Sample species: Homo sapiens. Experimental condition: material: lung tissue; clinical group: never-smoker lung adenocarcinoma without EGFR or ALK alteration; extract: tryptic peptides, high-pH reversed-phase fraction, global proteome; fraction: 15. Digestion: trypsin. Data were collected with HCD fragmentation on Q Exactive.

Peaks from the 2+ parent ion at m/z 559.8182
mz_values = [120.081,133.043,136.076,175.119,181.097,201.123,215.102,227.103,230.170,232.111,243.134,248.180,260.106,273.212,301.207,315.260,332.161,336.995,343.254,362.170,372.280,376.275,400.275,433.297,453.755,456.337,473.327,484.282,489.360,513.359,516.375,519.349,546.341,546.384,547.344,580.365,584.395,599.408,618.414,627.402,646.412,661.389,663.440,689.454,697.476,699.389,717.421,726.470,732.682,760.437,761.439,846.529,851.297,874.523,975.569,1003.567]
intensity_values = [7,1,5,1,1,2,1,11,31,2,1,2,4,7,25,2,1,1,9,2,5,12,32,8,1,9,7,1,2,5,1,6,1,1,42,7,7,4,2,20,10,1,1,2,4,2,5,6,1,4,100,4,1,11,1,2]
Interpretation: (tmt)-AVFVDLEP, very high
Modified residues: a TMT 6/10/11-plex tag on the N-terminus; Molecular formula: C50[13C]4H84N9[15N]O15; Mass error: -0.3 ppm; Explained intensity: 67%; Bond coverage: 7 of 7; Measured neutral mass: 1117.622 Da
Fragment ions:
b5	761.439
b3	547.344
b2	400.275
tag ion	230.170
b1	301.207
y2-H2O	227.103
b6	874.523
b4	646.412
a1	273.212
immonium F	120.081
a3	519.349
a2	372.280
a6	846.529
b7	1003.567
a4	618.414
internal-FVD	362.170
internal-VD	215.102
internal-LE	243.134
a7	975.569